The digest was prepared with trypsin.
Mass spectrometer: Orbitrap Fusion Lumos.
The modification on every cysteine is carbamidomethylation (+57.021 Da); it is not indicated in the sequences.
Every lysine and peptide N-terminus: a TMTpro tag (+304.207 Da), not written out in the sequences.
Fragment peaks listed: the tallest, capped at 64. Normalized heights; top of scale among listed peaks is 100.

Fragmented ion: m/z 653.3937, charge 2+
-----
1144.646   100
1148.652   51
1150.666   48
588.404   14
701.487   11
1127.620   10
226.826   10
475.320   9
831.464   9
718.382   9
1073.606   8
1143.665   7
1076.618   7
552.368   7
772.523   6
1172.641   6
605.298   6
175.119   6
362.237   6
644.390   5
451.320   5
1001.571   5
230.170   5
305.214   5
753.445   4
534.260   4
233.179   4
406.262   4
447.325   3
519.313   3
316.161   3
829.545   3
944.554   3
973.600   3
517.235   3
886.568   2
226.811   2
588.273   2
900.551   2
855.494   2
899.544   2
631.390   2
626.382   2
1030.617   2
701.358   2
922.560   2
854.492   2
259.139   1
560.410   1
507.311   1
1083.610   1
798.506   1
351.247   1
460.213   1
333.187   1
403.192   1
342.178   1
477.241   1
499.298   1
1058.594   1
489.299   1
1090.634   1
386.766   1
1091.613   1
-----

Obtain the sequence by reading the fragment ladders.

The neutral mass of the precursor (m/z 653.3937, 2+) is 1304.773 Da.

y ladder from the C-terminus, baseline water + proton = 19.018:
y1 175.119: +156.101 = R
y3 333.187: +158.068 = a gap consistent with A + S, or G + T
y5 477.241: +144.054 = a gap consistent with G + S
y6 534.260: +57.019 = G
y7 605.298: +71.038 = A
y8 718.382: +113.084 = L/I
y9 831.464: +113.082 = L/I
y10 944.554: +113.090 = L/I
How far from the last y ion to MH+? 361.23 = G with the terminal +304.21

b ladder (N-terminus first), start = proton (1.007):
b1 362.237: +361.230 = G with the terminal +304.21
b2 475.320: +113.083 = L/I
b3 588.404: +113.084 = L/I
b4 701.487: +113.083 = L/I
b5 772.523: +71.036 = A
b6 829.545: +57.022 = G
b7 886.568: +57.023 = G
b8 973.600: +87.032 = S
b9 1030.617: +57.017 = G
From the final b ion to the whole peptide (MH+ minus water): 257.15 = a gap consistent with R + T

From b 1030.617, y 175.119 and the neutral mass: 101.05 = T

The sequence assigned to this spectrum is GIILAGGSGTR, and its computed mass is 1304.774 Da. Telling L from I takes more than these masses.

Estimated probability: 0.99
Peak identities:
m/z 175.119: y1
m/z 333.187: y3
m/z 477.241: y5
m/z 534.260: y6
m/z 605.298: y7
m/z 718.382: y8
m/z 831.464: y9
m/z 944.554: y10
m/z 362.237: b1
m/z 475.320: b2
m/z 588.404: b3
m/z 701.487: b4
m/z 772.523: b5
m/z 829.545: b6
m/z 886.568: b7
m/z 973.600: b8
m/z 1030.617: b9
m/z 259.139: y2-NH3
m/z 316.161: y3-NH3
m/z 403.192: y4-NH3
m/z 460.213: y5-NH3
m/z 517.235: y6-NH3
m/z 588.273: y7-NH3
m/z 701.358: y8-NH3
m/z 447.325: a2
m/z 560.410: a3
m/z 644.390: precursor-H2O^2
m/z 305.214: intact tag